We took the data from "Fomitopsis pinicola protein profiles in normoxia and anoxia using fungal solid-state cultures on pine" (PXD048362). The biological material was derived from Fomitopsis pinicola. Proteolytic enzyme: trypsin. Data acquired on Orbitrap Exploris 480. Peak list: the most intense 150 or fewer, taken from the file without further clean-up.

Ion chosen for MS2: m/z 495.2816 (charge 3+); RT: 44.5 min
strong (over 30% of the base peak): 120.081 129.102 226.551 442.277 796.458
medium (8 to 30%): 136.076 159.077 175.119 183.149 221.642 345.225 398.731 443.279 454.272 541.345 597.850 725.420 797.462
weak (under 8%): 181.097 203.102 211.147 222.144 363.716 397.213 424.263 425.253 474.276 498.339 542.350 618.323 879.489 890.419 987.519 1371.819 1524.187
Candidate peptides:
1. TGIKPIDAM[+15.9949]VPIGR (confident)
PTMs: oxidation on M9 | Calculated mass: 1482.8228 Da | Precursor mass error: +0.1 ppm | Matched intensity: 57% | Cleavages seen: 8 of 13
Labelled peaks: y1 175.119; y3 345.225; y4 442.277; y4++ 221.642; y5 541.345; y9 987.519; b2 159.077; b7 725.420; b8 796.458; b8++ 398.731; y4-H2O 424.263; y4-NH3 425.253; b9-CH4SO 879.489; y4++ 13C 222.144; y4 13C 443.279; y5 13C 542.350; b8 13C 797.462